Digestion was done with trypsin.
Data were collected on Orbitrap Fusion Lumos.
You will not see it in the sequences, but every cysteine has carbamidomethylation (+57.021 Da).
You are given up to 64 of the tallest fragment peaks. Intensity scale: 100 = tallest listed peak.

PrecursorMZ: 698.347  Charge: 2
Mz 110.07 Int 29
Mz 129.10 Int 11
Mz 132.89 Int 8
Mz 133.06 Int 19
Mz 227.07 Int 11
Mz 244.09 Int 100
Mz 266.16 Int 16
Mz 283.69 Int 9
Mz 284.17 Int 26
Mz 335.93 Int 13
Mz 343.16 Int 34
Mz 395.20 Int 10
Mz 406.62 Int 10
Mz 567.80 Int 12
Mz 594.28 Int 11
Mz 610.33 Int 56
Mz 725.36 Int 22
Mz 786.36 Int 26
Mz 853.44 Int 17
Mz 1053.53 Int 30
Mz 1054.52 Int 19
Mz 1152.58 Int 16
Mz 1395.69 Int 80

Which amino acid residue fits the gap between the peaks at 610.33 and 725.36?
Spacing 115.03 -> aspartate (D), residue mass 115.03.

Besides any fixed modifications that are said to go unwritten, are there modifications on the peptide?
None to report.

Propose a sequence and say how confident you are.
{"DQVAEKDPTQHK": "99%"}

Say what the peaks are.
b2+ = 244.09, precursor+ = 1395.69, y5+ = 610.33, b3+ = 343.16, y9+ = 1053.53, Imm-H = 110.07, b7+ = 786.36, y2+ = 284.17, y6+ = 725.36, y7+ = 853.44, y2-H2O+ = 266.16, y10-H2O++ = 567.80, y1-H2O+ = 129.10, b2-NH3+ = 227.07, y3-NH3+ = 395.20

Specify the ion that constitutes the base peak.
m/z 244.09 represents b2+, namely the first 2 residues (DQ), charge 1+.

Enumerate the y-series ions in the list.
y2, y5, y6, y7 and y9.